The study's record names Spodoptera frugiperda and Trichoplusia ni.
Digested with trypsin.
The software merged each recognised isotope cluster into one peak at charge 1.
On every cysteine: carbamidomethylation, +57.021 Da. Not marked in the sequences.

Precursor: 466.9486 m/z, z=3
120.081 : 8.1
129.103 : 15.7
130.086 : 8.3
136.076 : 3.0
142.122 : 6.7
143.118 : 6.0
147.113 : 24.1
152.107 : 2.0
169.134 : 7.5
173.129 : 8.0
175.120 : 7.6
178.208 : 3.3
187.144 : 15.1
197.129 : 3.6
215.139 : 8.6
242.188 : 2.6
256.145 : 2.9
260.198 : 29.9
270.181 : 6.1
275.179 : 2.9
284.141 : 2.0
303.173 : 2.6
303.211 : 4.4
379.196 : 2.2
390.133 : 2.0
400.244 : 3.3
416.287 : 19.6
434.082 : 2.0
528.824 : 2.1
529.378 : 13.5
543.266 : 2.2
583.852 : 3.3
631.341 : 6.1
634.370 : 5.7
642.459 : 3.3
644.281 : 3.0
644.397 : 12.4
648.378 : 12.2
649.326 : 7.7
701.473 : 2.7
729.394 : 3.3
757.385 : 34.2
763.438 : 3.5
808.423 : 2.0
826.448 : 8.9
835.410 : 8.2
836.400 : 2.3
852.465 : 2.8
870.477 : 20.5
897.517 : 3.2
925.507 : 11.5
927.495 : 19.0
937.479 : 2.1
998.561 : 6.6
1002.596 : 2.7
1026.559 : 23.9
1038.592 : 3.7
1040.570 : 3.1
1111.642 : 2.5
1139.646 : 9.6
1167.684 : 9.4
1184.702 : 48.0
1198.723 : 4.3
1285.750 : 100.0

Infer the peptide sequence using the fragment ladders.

The uncharged mass of the precursor at m/z 466.9486 (3+) is 1397.824 Da.

From the C-terminus, the y series, with water plus one proton (19.018) as its origin:
y1 147.113: +128.095 = K
y2 260.198: +113.085 = L/I
y? 416.287: +156.089 = maybe R, or G + V; order not shown
y? 529.378: +113.091 = L/I
y? 642.459: +113.081 = L/I
y? 1184.702: +542.243 = a stretch that the mass alone does not identify
y? 1285.750: +101.048 = T
Spacing between the final y ion and MH+: 113.08 = L/I

b series, reading in from the N-terminus, initial value a proton (1.007):
b2 215.139: +214.132 = maybe L/I + T; order not shown
b? 757.385: +542.246 = a stretch that the mass alone does not identify
b? 870.477: +113.092 = L/I
b? 1040.570: +170.093 = maybe A + V, or G + L/I; order not shown
b? 1139.646: +99.076 = V
Going from the last b ion to the whole peptide (MH+ minus water): 241.17 = maybe K + L/I; order not shown

The complement of y 416.287 lies 57.02 from b 1040.570: G

Putting the steps together: LT[gap 542.246]LLGVLK. This is not a full sequence. Mass does not tell L from I, so L stands for either.

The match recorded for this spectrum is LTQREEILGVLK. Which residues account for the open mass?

542.246 = QREE (calculated 542.245)
Calculated mass 1397.824 Da; observed 1397.824 Da.

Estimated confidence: 99%
Fragment annotation: y_11 at 1285.750, y_10 at 1184.702, b_6 at 757.385, y_2 at 260.198, y_1 at 147.113, b_7 at 870.477, y_4 at 416.287, y_1-18 at 129.103, a_2 at 187.144, y_5 at 529.378, b_10 at 1139.646, y_10-17 at 1167.684, b_2 at 215.139, y_1-17 at 130.086, LGV internal at 270.181, y_11-18^2 at 634.370, b_2-18 at 197.129, a_6 at 729.394, y_10-18^2 at 583.852, y_6 at 642.459, b_9 at 1040.570, b_7-18 at 852.465, y_2-18 at 242.188, a_10 at 1111.642, b_6^2 at 379.196, y_9^2 at 528.824